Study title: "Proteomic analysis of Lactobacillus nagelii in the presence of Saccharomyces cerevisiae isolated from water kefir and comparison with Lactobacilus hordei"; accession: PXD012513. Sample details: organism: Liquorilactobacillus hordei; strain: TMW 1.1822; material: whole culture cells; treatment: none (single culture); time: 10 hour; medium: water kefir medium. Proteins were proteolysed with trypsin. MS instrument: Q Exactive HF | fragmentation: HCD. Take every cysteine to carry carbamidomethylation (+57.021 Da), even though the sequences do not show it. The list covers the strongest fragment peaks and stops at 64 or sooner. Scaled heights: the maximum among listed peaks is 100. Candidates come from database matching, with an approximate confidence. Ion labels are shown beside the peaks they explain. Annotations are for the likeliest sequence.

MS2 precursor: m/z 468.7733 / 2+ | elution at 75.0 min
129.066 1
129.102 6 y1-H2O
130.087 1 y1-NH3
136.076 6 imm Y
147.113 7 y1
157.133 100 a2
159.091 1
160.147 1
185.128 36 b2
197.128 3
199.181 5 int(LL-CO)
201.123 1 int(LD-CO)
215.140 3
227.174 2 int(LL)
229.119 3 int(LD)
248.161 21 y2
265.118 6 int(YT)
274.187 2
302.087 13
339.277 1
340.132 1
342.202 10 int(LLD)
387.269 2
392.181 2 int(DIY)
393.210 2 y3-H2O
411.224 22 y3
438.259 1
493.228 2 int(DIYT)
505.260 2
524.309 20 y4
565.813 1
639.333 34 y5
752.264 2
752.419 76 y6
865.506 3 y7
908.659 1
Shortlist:
1. ALLDIYTK: 99%
Calculated mass: 935.5328 Da | Precursor error: -0.8 ppm | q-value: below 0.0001 | Protein match: Peptidase M13 (BSQ49_11725, A0A3Q8CTP1)